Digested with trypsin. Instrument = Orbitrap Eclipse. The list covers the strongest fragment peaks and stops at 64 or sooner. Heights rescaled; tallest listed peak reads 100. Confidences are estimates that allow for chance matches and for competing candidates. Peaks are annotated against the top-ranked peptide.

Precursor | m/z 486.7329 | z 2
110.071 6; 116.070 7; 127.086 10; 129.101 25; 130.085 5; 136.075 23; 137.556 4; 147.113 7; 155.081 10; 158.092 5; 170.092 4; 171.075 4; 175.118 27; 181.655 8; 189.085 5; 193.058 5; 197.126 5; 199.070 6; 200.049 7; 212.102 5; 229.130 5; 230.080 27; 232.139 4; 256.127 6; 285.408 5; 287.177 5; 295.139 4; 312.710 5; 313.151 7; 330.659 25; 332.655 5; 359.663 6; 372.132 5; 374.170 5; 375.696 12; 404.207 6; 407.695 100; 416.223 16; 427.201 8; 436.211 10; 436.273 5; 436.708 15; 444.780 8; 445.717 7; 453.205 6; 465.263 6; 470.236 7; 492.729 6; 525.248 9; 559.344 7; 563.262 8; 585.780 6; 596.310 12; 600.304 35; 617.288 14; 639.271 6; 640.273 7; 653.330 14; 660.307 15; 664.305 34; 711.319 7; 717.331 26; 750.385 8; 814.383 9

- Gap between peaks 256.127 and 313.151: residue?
  Gap 57.024: glycine (G), residue mass 57.021.

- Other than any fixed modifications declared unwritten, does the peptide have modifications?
  Yes, it bears oxidation on M6.

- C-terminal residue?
  R (arginine).

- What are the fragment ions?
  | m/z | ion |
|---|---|
| 175.118 | y1 +R |
| 416.223 | y4 +GPS |
| 563.262 | y5 +M[+15.9949] |
| 660.307 | y6 +P |
| 330.659 | y6^2+ |
| 717.331 | y7 +G |
| 814.383 | y8 +P |
| 407.695 | y8^2+ |
| 436.211 | y9^2+ +G |
| 256.127 | b3 +TGP |
| 313.151 | b4 +G |
| 711.319 | b8 |
| 158.092 | y1-NH3 |
| 596.310 | y6-CH4SO |
| 653.330 | y7-CH4SO |
| 750.385 | y8-CH4SO |
| 375.696 | y8-CH4SO^2+ |
| 404.207 | y9-CH4SO^2+ |
| 427.201 | y9-H2O^2+ |
| 295.139 | b4-H2O |
| 212.102 | internal-GPG |

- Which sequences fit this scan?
  TGPGPM[+15.9949]GPSR
Est. probability: 99%

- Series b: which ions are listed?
  b3, b4 and b8.

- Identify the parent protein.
  Probable enoyl-CoA hydratase EchA5 (Enoyl hydrase) (Unsaturated acyl-CoA hydratase) (Crotonase) (echA5, I6Y4E8), residues 80 to 89.

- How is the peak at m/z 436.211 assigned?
  Identity of m/z 436.211: y9^2+ - the last 9 residues (GPGPMGPSR), charge 2+.

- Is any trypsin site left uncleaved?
  No missed cleavages.